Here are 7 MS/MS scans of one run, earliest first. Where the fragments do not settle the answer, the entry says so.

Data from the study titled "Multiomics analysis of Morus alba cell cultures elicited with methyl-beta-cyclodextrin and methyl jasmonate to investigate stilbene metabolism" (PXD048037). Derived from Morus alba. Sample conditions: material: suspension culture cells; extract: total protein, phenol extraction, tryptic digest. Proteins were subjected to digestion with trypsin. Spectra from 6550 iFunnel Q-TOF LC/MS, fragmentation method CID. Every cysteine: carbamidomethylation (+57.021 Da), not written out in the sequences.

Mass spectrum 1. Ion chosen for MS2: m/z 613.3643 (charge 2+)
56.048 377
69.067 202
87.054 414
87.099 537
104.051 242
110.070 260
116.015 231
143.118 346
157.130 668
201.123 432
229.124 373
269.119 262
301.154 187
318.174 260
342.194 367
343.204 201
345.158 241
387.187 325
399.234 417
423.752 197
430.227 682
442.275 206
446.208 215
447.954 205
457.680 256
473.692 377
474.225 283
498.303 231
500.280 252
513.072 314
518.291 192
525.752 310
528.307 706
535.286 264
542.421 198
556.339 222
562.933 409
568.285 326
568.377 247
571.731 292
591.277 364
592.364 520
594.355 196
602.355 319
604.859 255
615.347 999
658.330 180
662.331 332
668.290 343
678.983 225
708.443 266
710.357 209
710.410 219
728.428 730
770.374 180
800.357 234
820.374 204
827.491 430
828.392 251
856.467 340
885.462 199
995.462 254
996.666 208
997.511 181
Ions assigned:
y3 318.174
y5 518.291
y6 615.347
y7 728.428
y8 827.491
y10++ 528.307
b4 399.234
b5 498.303
b7 708.443
y3-NH3 301.154
y5-H2O 500.280
y7-H2O 710.410
b6-NH3 594.355
a2 143.118
prec-NH3++ 604.859
immonium N 87.054
Top candidate: AVGK(carb)VLPSLNGK
Est. probability: 0.90
Share of listed intensity explained: 30%

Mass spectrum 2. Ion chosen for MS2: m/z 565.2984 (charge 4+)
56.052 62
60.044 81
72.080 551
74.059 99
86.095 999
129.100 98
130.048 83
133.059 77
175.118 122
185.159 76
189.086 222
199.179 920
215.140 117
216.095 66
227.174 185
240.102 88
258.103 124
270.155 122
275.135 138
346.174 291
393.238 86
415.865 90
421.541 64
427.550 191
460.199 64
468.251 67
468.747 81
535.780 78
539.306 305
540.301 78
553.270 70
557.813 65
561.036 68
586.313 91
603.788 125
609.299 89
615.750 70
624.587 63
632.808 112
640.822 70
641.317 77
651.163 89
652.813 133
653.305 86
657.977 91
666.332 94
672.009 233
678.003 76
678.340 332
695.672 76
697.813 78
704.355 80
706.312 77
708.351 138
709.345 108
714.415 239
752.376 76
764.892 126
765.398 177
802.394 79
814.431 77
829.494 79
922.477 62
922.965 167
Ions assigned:
y1 175.118
y5 539.306
y5++ 270.155
y12++ 640.822
y12+++ 427.550
y16+++ 586.313
y17++ 922.477
y19+++ 678.003
b2 227.174
b6 653.305
b7 752.376
a2 199.179
prec-NH3++++ 561.036
internal ST 189.086
internal NT 216.095
immonium S 60.044
immonium V 72.080
immonium T 74.059
immonium L/I 86.095
Top candidate: LISTSEVILPNSENTVGGHLR with a sodium ion in place of a proton (+21.982 Da) (unlocalised)
Est. probability: 0.40
Runners-up: something else - 0.60

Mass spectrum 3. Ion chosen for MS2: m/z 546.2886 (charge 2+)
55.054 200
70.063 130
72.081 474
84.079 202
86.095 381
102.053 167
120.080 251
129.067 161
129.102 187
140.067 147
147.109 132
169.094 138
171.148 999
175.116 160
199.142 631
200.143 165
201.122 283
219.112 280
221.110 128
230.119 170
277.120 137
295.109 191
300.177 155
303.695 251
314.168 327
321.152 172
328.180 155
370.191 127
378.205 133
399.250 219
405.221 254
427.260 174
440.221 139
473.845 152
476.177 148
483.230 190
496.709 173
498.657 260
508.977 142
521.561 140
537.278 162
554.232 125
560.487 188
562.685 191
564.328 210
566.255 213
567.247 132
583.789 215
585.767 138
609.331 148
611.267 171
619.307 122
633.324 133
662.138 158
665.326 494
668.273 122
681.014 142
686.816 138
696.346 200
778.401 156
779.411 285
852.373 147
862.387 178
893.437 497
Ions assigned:
y1 175.116
y4 566.255
y5 665.326
y6 778.401
y7 893.437
b2 199.142
b3 314.168
b4 427.260
a2 171.148
prec-H2O++ 537.278
immonium V 72.081
immonium L/I 86.095
immonium F 120.080
Top candidate: VVDIVDT(fo)FR
Est. probability: 0.85
Runners-up: something else - 0.15
Share of listed intensity explained: 36%
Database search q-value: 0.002

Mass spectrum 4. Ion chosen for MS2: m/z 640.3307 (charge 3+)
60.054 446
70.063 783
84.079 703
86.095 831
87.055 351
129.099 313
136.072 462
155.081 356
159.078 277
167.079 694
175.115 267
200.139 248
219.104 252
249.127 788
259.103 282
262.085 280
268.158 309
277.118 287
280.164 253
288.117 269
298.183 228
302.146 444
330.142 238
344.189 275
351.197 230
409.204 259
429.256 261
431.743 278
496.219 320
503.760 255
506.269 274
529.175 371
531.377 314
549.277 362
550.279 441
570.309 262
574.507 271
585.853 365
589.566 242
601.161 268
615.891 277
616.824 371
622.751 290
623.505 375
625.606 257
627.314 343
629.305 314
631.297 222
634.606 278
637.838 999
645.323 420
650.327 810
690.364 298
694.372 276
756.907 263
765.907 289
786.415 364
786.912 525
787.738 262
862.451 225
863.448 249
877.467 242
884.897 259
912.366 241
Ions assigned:
y4 549.277
y5 650.327
y7 877.467
y10++ 637.838
y11++ 694.372
y13++ 786.415
b2 277.118
b6 645.323
y10-NH3++ 629.305
b2-H2O 259.103
b3-H2O 330.142
b6-H2O 627.314
a2 249.127
immonium P 70.063
immonium L/I 86.095
immonium N 87.055
y13++ 13C 786.912
Top candidate: EFAPSIPEK(carb)NITCLTR
Est. probability: 0.40
Runners-up: something else - 0.60

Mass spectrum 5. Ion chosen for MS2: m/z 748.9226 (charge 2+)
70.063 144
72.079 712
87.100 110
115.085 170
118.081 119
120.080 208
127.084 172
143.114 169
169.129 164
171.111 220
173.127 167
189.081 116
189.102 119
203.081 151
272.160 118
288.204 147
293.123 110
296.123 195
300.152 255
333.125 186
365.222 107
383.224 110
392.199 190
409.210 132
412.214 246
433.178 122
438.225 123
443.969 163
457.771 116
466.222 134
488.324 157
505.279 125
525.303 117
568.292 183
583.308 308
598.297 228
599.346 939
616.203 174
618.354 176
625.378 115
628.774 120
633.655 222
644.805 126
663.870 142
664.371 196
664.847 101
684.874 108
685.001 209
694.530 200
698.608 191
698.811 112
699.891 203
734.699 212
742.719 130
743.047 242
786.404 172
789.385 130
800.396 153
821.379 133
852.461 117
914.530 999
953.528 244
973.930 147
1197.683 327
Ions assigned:
y2 288.204
y4 488.324
y8 914.530
y8++ 457.771
y11 1197.683
y11++ 599.346
y12++ 663.870
b2 171.111
b3 300.152
b6 583.308
b5-H2O 466.222
a3 272.160
immonium P 70.063
immonium V 72.079
y12++ 13C 664.371
Top candidate: VAEPSVPDTISILR
Est. probability: 0.50
Runners-up: something else - 0.50

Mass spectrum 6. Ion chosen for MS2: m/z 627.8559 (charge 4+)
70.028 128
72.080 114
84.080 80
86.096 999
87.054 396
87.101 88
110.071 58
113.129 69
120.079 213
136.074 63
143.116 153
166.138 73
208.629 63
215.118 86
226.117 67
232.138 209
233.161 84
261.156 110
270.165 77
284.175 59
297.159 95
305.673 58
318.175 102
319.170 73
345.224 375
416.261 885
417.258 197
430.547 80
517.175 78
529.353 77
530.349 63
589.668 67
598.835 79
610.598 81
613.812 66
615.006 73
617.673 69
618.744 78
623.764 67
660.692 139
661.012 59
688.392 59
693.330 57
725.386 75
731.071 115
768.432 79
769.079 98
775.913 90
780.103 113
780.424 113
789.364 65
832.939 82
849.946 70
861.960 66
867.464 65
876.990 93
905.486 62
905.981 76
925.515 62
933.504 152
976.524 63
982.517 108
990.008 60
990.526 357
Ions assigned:
y2 232.138
y3 345.224
y4 416.261
y5 529.353
y17++ 925.515
y20+++ 731.071
y21+++ 780.103
b3 318.175
b17++ 933.504
b18++ 990.526
b18+++ 660.692
a2 143.116
immonium V 72.080
immonium K-NH3 84.080
immonium L/I 86.096
immonium N 87.054
immonium H 110.071
immonium F 120.079
immonium L/I 13C 87.101
Top candidate: GLFIIDKE(me)GVIQHSTVNNLAIGR
Est. probability: 0.15
Runners-up: GLFIIDK(me)EGVIQHSTVNNLAIGR - 0.10; GLFIID(me)KEGVIQHSTVNNLAIGR - 0.05; something else - 0.70
Too few site-determining ions to place the modification firmly.

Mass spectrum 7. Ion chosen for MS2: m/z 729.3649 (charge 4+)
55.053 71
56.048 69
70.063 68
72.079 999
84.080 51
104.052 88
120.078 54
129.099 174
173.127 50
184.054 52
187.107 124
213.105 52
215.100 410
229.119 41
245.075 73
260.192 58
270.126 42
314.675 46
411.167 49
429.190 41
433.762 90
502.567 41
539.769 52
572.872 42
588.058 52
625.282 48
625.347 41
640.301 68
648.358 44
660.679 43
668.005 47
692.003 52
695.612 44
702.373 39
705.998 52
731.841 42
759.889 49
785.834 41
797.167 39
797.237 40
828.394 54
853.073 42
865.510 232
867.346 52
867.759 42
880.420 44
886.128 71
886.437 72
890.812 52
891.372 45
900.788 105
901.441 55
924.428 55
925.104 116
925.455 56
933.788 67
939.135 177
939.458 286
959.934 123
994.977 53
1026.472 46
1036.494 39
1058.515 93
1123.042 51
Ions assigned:
y2 260.192
y7 865.510
y11++ 648.358
y12++ 731.841
y18++ 1058.515
y22+++ 867.759
y23+++ 900.788
y24+++ 939.135
b2 215.100
b4 429.190
b16++ 924.428
b17++ 959.934
y14-H2O++ 880.420
a2 187.107
internal VE 229.119
internal DE 245.075
immonium P 70.063
immonium V 72.079
immonium K-NH3 84.080
immonium M 104.052
immonium F 120.078
Top candidate: VDVDELKPVAAEWEVEAMPTFLFLK, carrying a calcium ion in place of two protons (+37.947 Da) at an undetermined site
Est. probability: 0.40
Runners-up: something else - 0.60